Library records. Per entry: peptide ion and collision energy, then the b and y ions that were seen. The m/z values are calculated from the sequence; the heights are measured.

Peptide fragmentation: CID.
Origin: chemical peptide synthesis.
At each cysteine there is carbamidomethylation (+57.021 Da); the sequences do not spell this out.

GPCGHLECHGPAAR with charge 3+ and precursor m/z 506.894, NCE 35
155.081 <336> <b2>,
159.100 <10> <y3^2>,
175.119 <329> <y1>,
207.627 <118> <y4^2>,
236.137 <90> <y5^2>,
246.156 <194> <y2>,
255.100 <13> <b5^2>,
304.667 <1427> <y6^2>,
311.642 <29> <b6^2>,
315.112 <1755> <b3>,
317.193 <217> <y3>,
372.134 <466> <b4>,
376.163 <1344> <b7^2>,
384.682 <4966> <y7^2>,
414.246 <5024> <y4>,
449.203 <830> <y8^2>,
456.179 <4587> <b8^2>,
471.267 <10000> <y5>,
524.708 <2810> <b9^2>,
553.219 <3494> <b10^2>,
574.275 <3645> <y10^2>,
602.786 <6968> <y11^2>,
608.326 <1317> <y6>,
622.277 <911> <b6>,
637.264 <353> <b12^2>,
672.782 <607> <b13^2>,
682.801 <9424> <y12^2>,
751.319 <2688> <b7>,
768.357 <771> <y7>,
897.400 <438> <y8>,
911.350 <955> <b8>,
1010.484 <336> <y9>,
1048.409 <65> <b9>,
1105.430 <16> <b10>,
1147.542 <14> <y10>

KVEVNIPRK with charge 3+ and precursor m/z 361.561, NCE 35
147.113 <163> <y1>,
152.111 <4> <y2^2>,
179.110 <10> <b3^2>,
200.637 <1074> <y3^2>,
228.171 <200> <b2>,
257.179 <308> <y4^2>,
285.666 <407> <b5^2>,
303.214 <159> <y2>,
314.200 <219> <y5^2>,
342.208 <100> <b6^2>,
400.267 <9624> <y3>,
428.256 <4817> <y7^2>,
456.282 <612> <b4>,
468.785 <765> <b8^2>,
477.790 <10000> <y8^2>,
513.351 <417> <y4>,
570.325 <2417> <b5>,
627.394 <362> <y5>,
683.409 <291> <b6>,
726.462 <216> <y6>,
855.505 <34> <y7>

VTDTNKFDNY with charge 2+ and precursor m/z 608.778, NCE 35
182.081 <729> <y1>,
201.123 <2264> <b2>,
296.124 <2140> <y2>,
316.150 <889> <b3>,
330.172 <191> <b6^2>,
403.706 <82> <b7^2>,
411.151 <935> <y3>,
417.198 <1582> <b4>,
451.206 <116> <y7^2>,
461.219 <366> <b8^2>,
508.720 <114> <y8^2>,
518.241 <8091> <b9^2>,
531.241 <1458> <b5>,
558.219 <1833> <y4>,
559.243 <1598> <y9^2>,
659.336 <2043> <b6>,
686.314 <1305> <y5>,
800.357 <2308> <y6>,
806.404 <2520> <b7>,
901.405 <2742> <y7>,
921.431 <5596> <b8>,
1016.432 <10000> <y8>,
1035.474 <4280> <b9>,
1117.480 <900> <y9>

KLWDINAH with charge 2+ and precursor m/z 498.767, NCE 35
156.077 <2476> <y1>,
227.114 <741> <y2>,
242.186 <1266> <b2>,
272.150 <105> <b4^2>,
285.138 <94> <y5^2>,
328.692 <30> <b5^2>,
341.157 <1268> <y3>,
378.177 <185> <y6^2>,
421.232 <82> <b7^2>,
428.266 <1009> <b3>,
434.719 <284> <y7^2>,
454.241 <3997> <y4>,
543.293 <3049> <b4>,
569.268 <2859> <y5>,
656.377 <850> <b5>,
755.347 <10000> <y6>,
770.420 <620> <b6>,
841.457 <4431> <b7>,
868.431 <6802> <y7>

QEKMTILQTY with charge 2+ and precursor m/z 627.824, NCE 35
182.081 <1204> <y1>,
258.108 <616> <b2>,
283.129 <9795> <y2>,
366.191 <26> <b6^2>,
386.203 <402> <b3>,
411.187 <4458> <y3>,
422.733 <401> <b7^2>,
486.763 <2446> <b8^2>,
499.273 <811> <y8^2>,
517.244 <460> <b4>,
524.271 <7061> <y4>,
537.287 <8037> <b9^2>,
637.356 <486> <y5>,
731.376 <5869> <b6>,
738.403 <859> <y6>,
844.460 <5825> <b7>,
869.444 <906> <y7>,
972.518 <10000> <b8>,
997.539 <1521> <y8>,
1073.566 <690> <b9>,
1126.581 <191> <y9>